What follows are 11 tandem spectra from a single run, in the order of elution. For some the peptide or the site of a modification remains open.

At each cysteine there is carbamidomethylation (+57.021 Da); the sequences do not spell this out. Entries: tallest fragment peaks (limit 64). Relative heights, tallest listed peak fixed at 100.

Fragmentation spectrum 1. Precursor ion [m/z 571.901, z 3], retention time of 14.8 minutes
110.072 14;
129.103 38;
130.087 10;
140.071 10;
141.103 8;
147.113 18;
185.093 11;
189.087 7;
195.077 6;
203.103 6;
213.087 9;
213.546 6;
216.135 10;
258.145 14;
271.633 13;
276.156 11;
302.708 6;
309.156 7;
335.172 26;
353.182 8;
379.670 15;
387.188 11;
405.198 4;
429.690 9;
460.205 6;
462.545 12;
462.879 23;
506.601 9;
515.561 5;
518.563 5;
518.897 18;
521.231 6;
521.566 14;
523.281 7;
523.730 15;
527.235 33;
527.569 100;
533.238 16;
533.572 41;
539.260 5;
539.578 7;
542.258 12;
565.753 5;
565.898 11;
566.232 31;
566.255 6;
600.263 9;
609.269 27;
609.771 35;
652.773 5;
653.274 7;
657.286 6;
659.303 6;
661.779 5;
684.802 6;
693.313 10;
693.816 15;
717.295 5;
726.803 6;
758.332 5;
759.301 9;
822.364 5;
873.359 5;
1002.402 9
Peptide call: ETS(ph)VSKEDTDHEEK
Confidence: 60%
Alternative assignments: ETSVS(ph)KEDTDHEEK (prob. 35%); ET(ph)SVSKEDTDHEEK (prob. 5%)
Too few site-determining ions to place the modification firmly.
Matched peaks (top candidate):
H immonium: 110.07
y1-H2O: 129.10
y1-NH3: 130.09
y1: 147.11
y3++: 203.10
b2-H2O: 213.09
y2-H2O: 258.15
y4++: 271.63
y2: 276.16
y6++: 379.67
y3-H2O: 387.19
y3: 405.20
int SKED: 460.21
y4: 542.26
y9++: 565.75
precursor-H2O+++: 565.90
y9++ M+1: 566.26
y10-H2O++: 600.26
y10++: 609.27
y10++ M+1: 609.77
y5: 657.29
y12-H3PO4++: 693.31
y12-H3PO4++ M+1: 693.82
y6: 758.33
y7: 873.36
y8: 1002.40

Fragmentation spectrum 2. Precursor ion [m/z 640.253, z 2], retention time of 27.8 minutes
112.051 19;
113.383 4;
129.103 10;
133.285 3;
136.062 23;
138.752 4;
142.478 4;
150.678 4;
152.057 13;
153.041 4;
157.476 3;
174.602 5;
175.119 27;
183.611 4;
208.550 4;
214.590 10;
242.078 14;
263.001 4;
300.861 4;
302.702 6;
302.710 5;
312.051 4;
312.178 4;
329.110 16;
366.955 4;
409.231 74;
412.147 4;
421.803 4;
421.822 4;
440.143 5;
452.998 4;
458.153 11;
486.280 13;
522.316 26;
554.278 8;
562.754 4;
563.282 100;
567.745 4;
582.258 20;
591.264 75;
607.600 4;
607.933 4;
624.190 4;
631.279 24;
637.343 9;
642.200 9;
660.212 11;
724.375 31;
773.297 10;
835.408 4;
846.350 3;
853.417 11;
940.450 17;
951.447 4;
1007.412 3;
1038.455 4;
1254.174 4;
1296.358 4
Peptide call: GS(ph)DSESDLPHR
Confidence: 98%
Matched peaks:
y1: 175.12
b3-H3PO4: 242.08
y2: 312.18
b4-H3PO4: 329.11
y3: 409.23
b5-H3PO4: 458.15
y4: 522.32
y10-H3PO4++: 562.75
precursor-H3PO4++: 591.26
y5: 637.34
b7-H3PO4: 660.21
y6: 724.38
b8-H3PO4: 773.30
y7-H2O: 835.41
y7: 853.42
y8: 940.45
b10-H3PO4: 1007.41
y9-NH3: 1038.46

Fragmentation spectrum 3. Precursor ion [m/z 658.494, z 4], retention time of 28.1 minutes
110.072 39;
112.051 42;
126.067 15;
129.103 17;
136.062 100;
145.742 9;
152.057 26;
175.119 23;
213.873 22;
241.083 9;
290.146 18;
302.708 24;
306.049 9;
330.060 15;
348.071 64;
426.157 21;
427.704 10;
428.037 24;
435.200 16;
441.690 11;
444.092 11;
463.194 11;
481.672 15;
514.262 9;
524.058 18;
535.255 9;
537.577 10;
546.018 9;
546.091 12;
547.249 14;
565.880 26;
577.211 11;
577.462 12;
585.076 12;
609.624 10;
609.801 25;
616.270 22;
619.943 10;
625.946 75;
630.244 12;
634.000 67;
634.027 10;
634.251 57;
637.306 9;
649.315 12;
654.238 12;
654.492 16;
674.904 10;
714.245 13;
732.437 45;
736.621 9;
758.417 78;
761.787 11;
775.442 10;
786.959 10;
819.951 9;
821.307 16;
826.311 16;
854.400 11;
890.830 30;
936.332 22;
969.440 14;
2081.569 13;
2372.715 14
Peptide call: (pyro)-QVDHENDDADREDEEHS(ph)QEDR
Confidence: 99%
Matched peaks:
H immonium: 110.07
y1: 175.12
y2: 290.15
y6++: 426.16
a4: 435.20
y7-H3PO4++: 441.69
b4: 463.19
y7-H2O++: 481.67
y4: 547.25
y13+++: 565.88
y18++++: 577.21
y18++++ M+1: 577.46
y5-H3PO4: 616.27
precursor-H3PO4++++: 634.00
precursor-H3PO4++++ M+1: 634.25
precursor-NH3++++: 654.24
precursor-NH3++++ M+1: 654.49
y5: 714.25
b13++: 761.79
b7: 821.31
b14++: 826.31
b15++: 890.83
b8: 936.33

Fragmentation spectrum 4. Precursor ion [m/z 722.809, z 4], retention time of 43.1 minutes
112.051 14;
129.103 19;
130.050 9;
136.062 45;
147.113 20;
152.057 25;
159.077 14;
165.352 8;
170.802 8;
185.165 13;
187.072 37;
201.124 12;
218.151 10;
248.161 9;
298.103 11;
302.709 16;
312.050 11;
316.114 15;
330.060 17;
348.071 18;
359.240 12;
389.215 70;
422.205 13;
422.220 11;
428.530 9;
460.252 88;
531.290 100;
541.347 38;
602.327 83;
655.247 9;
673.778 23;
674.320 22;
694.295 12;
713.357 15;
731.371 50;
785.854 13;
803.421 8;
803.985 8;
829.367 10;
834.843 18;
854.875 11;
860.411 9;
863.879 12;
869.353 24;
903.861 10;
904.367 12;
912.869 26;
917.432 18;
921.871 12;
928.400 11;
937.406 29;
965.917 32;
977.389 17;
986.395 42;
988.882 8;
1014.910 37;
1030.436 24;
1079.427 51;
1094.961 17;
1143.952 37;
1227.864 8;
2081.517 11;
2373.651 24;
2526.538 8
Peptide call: LVEDERS(ph)DREETESSEGEEAAAGGGAK
Confidence: 80%
Alternative assignments: LVEDERSDREET(ph)ESSEGEEAAAGGGAK (prob. 20%)
Too few site-determining ions to place the modification firmly.
Matched peaks (top candidate):
y1-H2O: 129.10
y1: 147.11
int EG-CO: 159.08
a2: 185.17
int EG: 187.07
y2-NH3: 201.12
y2: 218.15
int EGE-H2O: 298.10
int EGE: 316.11
y5: 389.22
y6: 460.25
y7: 531.29
y8: 602.33
y9-H2O: 713.36
y9: 731.37
b13-H3PO4++: 785.85
b14-H3PO4++: 829.37
b13++: 834.84
y10: 860.41
b14-H2O++: 869.35
b15-H2O++: 912.87
y11: 917.43
b15++: 921.87
b16-H3PO4++: 937.41
b17-H3PO4++: 965.92
b16-H2O++: 977.39
b16++: 986.40
b17++: 1014.91
b18-H3PO4++: 1030.44
b18++: 1079.43
b19-H3PO4++: 1094.96
b19++: 1143.95

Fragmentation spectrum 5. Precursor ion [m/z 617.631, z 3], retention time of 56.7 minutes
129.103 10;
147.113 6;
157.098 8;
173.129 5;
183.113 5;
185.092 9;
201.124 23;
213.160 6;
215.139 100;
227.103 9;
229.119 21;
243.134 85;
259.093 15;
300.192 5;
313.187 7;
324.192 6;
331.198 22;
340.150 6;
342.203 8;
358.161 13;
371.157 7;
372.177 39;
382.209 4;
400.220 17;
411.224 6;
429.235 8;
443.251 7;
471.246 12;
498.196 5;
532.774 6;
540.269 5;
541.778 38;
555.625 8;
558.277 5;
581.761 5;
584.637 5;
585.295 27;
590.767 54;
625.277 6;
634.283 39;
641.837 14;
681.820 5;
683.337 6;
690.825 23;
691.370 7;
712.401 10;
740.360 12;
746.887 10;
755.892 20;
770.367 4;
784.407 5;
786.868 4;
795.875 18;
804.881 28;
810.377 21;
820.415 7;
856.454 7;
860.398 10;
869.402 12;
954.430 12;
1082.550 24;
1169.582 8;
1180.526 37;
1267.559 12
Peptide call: IEEVLSPEGSPSKS(ph)PSK
Confidence: 95%
Matched peaks:
y1-H2O: 129.10
y1: 147.11
y3-H2O++: 157.10
int LS-CO: 173.13
int LS-H2O: 183.11
int SP: 185.09
int LS: 201.12
int VL: 213.16
a2: 215.14
int PE: 227.10
int EV: 229.12
b2: 243.13
int EE: 259.09
int VLS: 300.19
y3-H2O: 313.19
int EVL-H2O: 324.19
y3: 331.20
int EEV-H2O: 340.15
int EVL: 342.20
int EEV: 358.16
int SPEG: 371.16
b3: 372.18
y4-H3PO4: 400.22
int EVLS: 429.24
a4: 443.25
b4: 471.25
y4: 498.20
y11-H3PO4++: 541.78
y11-H2O++: 581.76
y12-H3PO4++: 585.30
y11++: 590.77
y12-H2O++: 625.28
y12++: 634.28
y13-H3PO4++: 641.84
y13-H2O++: 681.82
y13++: 690.83
y14-H3PO4++: 691.37
y7-H3PO4: 712.40
y14++: 740.36
y15-H3PO4++: 755.89
y15-H2O++: 795.88
y15++: 804.88
y7: 810.38
y16-H3PO4++: 820.42
y9-H3PO4: 856.45
y16-H2O++: 860.40
y16++: 869.40
y9: 954.43
y11-H3PO4: 1082.55
y12-H3PO4: 1169.58
y11: 1180.53
y12: 1267.56

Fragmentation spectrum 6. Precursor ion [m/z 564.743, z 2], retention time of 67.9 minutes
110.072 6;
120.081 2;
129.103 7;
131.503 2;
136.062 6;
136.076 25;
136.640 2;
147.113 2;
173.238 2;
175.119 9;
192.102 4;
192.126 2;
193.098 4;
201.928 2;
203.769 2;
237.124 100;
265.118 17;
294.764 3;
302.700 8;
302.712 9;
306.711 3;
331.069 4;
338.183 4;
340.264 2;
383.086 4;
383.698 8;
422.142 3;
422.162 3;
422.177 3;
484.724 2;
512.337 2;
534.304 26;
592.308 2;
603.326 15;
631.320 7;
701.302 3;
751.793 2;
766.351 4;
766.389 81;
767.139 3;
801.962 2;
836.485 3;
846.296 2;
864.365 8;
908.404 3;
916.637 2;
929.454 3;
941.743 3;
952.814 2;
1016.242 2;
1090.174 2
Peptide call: TYYS(ph)PVYR
Confidence: 99%
Matched peaks:
Y immonium: 136.08
y1: 175.12
a2: 237.12
b2: 265.12
int YS(ph): 331.07
y2: 338.18
y6-H3PO4++: 383.70
y4: 534.30
y5-H3PO4: 603.33
y5: 701.30
y6-H3PO4: 766.39
y6: 864.37
y7-H3PO4: 929.45

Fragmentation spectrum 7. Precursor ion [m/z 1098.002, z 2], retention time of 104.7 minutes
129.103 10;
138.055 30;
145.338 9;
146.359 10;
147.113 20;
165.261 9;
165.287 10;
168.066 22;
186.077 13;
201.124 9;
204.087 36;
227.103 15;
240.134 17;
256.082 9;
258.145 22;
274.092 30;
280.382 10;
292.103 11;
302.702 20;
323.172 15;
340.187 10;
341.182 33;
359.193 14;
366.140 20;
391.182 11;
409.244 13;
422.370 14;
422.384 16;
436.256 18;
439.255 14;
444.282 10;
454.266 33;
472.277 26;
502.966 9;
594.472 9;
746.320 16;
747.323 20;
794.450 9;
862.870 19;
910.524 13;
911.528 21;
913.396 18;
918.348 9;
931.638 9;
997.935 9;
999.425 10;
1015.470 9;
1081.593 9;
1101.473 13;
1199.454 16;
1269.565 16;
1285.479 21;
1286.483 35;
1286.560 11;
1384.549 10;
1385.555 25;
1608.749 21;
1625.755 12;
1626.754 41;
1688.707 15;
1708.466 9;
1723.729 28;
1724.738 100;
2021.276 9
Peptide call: LGSLTPEIVSTPSS(ph)PEEEDK
Confidence: 55%
Alternative assignments: LGSLTPEIVSTPS(ph)SPEEEDK (prob. 20%); LGSLTPEIVST(ph)PSSPEEEDK (prob. 10%)
Too few site-determining ions to place the modification firmly.
Matched peaks (top candidate):
y1-H2O: 129.10
y1: 147.11
b3-H2O: 240.13
b3: 258.15
int PEI: 340.19
int GSLT: 359.19
y3: 391.18
int PEIV: 439.26
a5: 444.28
b5-H2O: 454.27
b5: 472.28
y6: 746.32
b9: 910.52
y9-H3PO4: 999.43
y11: 1285.48
y12: 1384.55
y15-H3PO4: 1625.76
y15: 1723.73

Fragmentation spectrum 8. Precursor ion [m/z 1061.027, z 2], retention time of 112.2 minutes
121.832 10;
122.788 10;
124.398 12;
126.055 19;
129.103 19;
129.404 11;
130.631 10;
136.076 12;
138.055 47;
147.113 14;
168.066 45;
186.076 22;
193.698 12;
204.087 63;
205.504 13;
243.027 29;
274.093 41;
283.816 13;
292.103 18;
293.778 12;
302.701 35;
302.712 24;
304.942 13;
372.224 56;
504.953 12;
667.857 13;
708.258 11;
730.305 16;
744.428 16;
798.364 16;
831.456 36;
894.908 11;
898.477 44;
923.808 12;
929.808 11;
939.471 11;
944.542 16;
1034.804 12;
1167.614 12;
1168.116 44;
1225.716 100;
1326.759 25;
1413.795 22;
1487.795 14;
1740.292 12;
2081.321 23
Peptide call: LNS(ph)PTDSTPALLSATVTPQK
Confidence: 85%
Alternative assignments: LNSPT(ph)DSTPALLSATVTPQK (prob. 5%)
Too few site-determining ions to place the modification firmly.
Matched peaks (top candidate):
y1-H2O: 129.10
y1: 147.11
y3: 372.22
b6: 708.26
y7: 744.43
b8-H3PO4: 798.36
y8: 831.46
y18-H3PO4++: 898.48
y9: 944.54
y12: 1225.72
y13: 1326.76
y14: 1413.80

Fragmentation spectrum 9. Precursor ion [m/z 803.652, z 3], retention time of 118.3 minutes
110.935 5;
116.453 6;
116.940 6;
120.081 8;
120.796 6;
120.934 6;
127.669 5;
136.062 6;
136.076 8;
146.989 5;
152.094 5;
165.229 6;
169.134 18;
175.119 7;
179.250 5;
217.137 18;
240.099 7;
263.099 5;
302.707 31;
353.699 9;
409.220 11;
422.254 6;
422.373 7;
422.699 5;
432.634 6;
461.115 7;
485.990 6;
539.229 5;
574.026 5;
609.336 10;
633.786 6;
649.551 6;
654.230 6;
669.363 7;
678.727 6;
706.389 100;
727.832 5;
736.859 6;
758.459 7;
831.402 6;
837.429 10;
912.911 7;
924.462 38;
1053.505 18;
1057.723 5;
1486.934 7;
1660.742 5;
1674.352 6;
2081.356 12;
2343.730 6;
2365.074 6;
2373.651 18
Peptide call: LMDDNDS(ph)ENNQESMPSLSFR
Confidence: 90%
Matched peaks:
F immonium: 120.08
y1: 175.12
a2: 217.14
y6++: 353.70
y3: 409.22
y5: 609.34
y6: 706.39
y7: 837.43
y8: 924.46
y9: 1053.51

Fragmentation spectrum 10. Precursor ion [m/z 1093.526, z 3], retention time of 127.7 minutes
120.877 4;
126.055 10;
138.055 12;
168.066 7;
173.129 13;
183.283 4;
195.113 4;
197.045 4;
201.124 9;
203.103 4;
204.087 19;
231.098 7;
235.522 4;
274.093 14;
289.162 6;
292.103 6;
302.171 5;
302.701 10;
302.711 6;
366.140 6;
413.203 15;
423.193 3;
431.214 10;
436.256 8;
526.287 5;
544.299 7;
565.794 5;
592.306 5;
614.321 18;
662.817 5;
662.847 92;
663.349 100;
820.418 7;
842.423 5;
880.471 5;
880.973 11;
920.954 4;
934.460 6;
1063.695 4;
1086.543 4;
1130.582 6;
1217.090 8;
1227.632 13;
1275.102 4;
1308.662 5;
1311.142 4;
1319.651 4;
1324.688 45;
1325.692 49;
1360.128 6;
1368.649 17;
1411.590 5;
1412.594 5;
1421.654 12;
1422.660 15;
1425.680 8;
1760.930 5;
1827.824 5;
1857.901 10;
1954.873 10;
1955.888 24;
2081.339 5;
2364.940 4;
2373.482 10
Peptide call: SLTEISTDFDRSS(ph)PPLQPPPVNSLTTENR
Confidence: 55%
Alternative assignments: SLTEIS(ph)TDFDRSSPPLQPPPVNSLTTENR (prob. 15%); SLTEISTDFDRS(ph)SPPLQPPPVNSLTTENR (prob. 15%); SLTEIST(ph)DFDRSSPPLQPPPVNSLTTENR (prob. 5%)
Too few site-determining ions to place the modification firmly.
Matched peaks (top candidate):
a2: 173.13
int PP: 195.11
b2: 201.12
int TT: 203.10
int TE: 231.10
y2: 289.16
b3: 302.17
b4-H2O: 413.20
b4: 431.21
int PPLQ: 436.26
b5-H2O: 526.29
b5: 544.30
y10++: 565.79
int PPPVNS: 592.31
y11++: 614.32
y12++: 662.85
y12++ M+1: 663.35
y7: 820.42
y16++: 880.47
y8: 934.46
y10: 1130.58
y11: 1227.63
y12: 1324.69
y12 M+1: 1325.69
b13-H3PO4: 1421.65
b26-NH3++: 1422.66
b17: 1954.87

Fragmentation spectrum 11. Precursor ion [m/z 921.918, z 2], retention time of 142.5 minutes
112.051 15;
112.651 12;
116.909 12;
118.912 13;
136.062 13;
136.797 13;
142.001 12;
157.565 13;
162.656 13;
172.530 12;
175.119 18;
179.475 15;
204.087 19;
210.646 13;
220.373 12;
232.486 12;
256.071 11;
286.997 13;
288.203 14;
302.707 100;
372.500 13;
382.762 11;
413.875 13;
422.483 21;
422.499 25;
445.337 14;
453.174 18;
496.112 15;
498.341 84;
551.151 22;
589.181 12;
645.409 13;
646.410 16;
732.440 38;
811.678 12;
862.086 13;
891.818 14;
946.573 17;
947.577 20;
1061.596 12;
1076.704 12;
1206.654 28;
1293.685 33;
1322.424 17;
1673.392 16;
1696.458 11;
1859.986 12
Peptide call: (pyro)-QGSNT(ph)SGSDTLSFPLLR
Confidence: 65%
Alternative assignments: (pyro)-QGS(ph)NTSGSDTLSFPLLR (prob. 15%); (pyro)-QGSNTS(ph)GSDTLSFPLLR (prob. 10%); (pyro)-QGSNTSGS(ph)DTLSFPLLR (prob. 5%)
Too few site-determining ions to place the modification firmly.
Matched peaks (top candidate):
y1: 175.12
y2: 288.20
b5-H3PO4: 453.17
y4: 498.34
b5: 551.15
y5: 645.41
y6: 732.44
y8: 946.57
y8 M+1: 947.58
y9: 1061.60

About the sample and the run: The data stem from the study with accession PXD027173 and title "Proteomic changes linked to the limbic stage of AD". Origin (species): Homo sapiens. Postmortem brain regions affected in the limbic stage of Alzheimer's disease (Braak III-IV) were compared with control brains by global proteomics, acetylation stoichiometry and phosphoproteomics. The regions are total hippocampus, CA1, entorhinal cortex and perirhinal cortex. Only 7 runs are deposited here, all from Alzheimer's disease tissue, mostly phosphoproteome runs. The sample: material: brain tissue, hippocampal formation; clinical group: Alzheimer's disease (Braak stage III-IV); extract: Fe(III)-IMAC phosphopeptide enrichment. Digested with trypsin. The mass spectrometer used was Q Exactive HF, with HCD as the fragmentation method.